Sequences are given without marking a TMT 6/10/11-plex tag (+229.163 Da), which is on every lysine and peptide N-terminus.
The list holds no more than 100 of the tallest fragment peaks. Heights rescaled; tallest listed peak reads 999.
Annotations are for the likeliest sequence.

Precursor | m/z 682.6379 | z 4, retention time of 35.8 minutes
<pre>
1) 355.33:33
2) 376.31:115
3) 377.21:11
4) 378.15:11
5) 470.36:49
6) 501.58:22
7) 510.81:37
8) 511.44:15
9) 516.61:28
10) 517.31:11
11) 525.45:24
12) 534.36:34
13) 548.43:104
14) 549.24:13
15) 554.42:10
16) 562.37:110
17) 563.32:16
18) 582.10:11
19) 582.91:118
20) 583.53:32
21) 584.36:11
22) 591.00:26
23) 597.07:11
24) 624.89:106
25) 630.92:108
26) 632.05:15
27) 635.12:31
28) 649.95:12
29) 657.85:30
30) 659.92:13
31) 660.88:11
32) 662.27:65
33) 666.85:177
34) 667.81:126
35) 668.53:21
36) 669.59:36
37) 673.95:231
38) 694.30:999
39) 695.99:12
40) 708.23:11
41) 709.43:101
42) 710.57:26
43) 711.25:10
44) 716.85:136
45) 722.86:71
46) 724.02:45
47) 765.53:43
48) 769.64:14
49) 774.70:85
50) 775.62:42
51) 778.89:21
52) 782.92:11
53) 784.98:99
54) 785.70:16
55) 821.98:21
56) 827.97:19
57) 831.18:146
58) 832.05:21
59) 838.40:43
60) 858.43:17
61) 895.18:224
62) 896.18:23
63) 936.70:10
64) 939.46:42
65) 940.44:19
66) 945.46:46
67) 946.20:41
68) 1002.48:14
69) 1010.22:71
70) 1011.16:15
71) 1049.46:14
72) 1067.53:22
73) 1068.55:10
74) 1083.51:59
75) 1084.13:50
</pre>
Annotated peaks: 355.33: y3^2+; 376.31: y1; 470.36: y5^2+; 534.36: y6^2+; 562.37: y2; 563.32: y2 isotope; 582.91: b6^2+; 709.43: y3; 710.57: y3 isotope; 774.70: b10^2+; 831.18: b11^2+; 838.40: y4; 895.18: b12^2+; 939.46: y5; 940.44: y5 isotope; 1010.22: b14^2+; 1067.53: y6; 1068.55: y6 isotope; 1083.51: b15^2+
Potential peptides:
#1 FAKPVYPGQTLQTEM(+15.99)WK - 99%
Molecular formula: C119[13C]12H202N25[15N]3O32S | Calculated monoisotopic mass: 2726.5074 Da | Mass error: +5.5 ppm | Explained intensity: 29% | Cleavages seen: 8 of 16 | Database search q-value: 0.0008 | Source protein: Peroxisomal multifunctional enzyme type 2 (HSD17B4, P51659) | Protein positions: 563-579 | Measured neutral mass: 2726.522 Da

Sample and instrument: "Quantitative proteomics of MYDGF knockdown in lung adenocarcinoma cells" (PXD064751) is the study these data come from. The origin of the sample is Homo sapiens. Enzymatic digestion was performed using trypsin. MS instrument: Orbitrap Fusion Lumos | fragmentation: CID. Fragment masses are of low resolution, good to about 0.5 m/z.